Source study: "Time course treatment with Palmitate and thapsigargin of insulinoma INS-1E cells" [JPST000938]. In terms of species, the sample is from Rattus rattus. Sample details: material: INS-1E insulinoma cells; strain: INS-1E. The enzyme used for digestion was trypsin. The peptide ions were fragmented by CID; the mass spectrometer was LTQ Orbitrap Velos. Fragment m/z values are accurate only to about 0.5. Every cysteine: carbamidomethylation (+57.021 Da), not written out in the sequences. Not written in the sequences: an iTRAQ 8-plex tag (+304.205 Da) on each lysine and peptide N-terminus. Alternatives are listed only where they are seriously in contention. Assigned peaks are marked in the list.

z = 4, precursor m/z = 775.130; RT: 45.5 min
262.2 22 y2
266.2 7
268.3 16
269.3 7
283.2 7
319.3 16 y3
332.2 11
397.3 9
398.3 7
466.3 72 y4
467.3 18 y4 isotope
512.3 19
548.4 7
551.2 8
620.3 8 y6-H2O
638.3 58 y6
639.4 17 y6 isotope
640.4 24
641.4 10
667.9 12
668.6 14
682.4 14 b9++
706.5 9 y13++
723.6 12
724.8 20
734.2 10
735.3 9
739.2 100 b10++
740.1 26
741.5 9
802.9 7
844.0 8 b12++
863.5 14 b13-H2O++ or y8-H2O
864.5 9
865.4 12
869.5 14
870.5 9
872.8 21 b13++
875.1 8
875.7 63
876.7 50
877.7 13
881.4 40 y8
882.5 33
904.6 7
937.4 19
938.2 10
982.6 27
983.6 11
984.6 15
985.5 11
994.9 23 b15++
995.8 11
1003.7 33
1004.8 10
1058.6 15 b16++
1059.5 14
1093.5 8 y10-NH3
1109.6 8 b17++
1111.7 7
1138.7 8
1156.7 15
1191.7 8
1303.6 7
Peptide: EVIM[Oxidation]RADDLLPLGEDQTQDGDFGSR (secure)
PTMs: oxidation on M4
Formula: C123[13C]7H209N36[15N]O48S
Calculated mass: 3096.4977 Da
Share of listed intensity explained: 41%
From protein: U4/U6.U5 tri-snRNP-associated protein 1 (Sart1, Q5XIW8)
Precursor neutral mass: 3096.491 Da
Stretches of unproven order: E1-L9, P11-L12, E14-D15, Q18-D19, G20-D21, S24-R25